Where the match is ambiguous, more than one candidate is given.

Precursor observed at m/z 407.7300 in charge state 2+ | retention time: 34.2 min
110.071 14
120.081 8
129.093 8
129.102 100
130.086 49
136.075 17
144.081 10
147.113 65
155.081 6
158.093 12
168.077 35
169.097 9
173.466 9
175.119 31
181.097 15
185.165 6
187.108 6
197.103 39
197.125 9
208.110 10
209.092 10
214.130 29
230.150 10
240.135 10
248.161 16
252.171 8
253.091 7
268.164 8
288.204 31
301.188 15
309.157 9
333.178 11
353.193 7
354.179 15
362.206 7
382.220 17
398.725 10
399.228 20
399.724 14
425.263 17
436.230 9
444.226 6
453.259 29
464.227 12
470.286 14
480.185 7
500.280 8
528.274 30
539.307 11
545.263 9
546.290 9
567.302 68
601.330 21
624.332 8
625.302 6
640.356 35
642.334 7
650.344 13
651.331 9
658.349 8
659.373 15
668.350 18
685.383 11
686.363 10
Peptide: GRPAANTK (confidence 98%)
Modified residues: none | Monoisotopic mass: 813.4457 Da | Explained intensity: 54% | Bonds covered: 5 of 7 | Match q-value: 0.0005 | Measured neutral mass: 813.445 Da | Peptide ends: one end was not made by the enzyme | Order taken from the database: G1-R2, P3-A4
Peaks accounted for: 129.102: y1-H2O+, 130.086: y1-NH3+, 147.113: y1+, 197.103: b2-NH3+, 214.130: b2+, 230.150: y2-H2O+, 240.135: PAA internal, 248.161: y2+, 354.179: PAAN internal, 362.206: y3+, 382.220: b4+, 398.725: prec-H2O++, 425.263: a5+, 436.230: b5-NH3+, 453.259: b5+, 539.307: a6+, 567.302: b6+, 601.330: y6+, 640.356: a7+, 650.344: b7-H2O+, 651.331: b7-NH3+, 668.350: b7+

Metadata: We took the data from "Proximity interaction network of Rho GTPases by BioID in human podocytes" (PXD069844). The material is from Homo sapiens. Sample details: material: immortalized podocytes, streptavidin pulldown; treatment: BioID bait Rac1; genotype: nucleotide-free mutant. The peptides result from digestion with trypsin. Mass spectrometer: Orbitrap Fusion.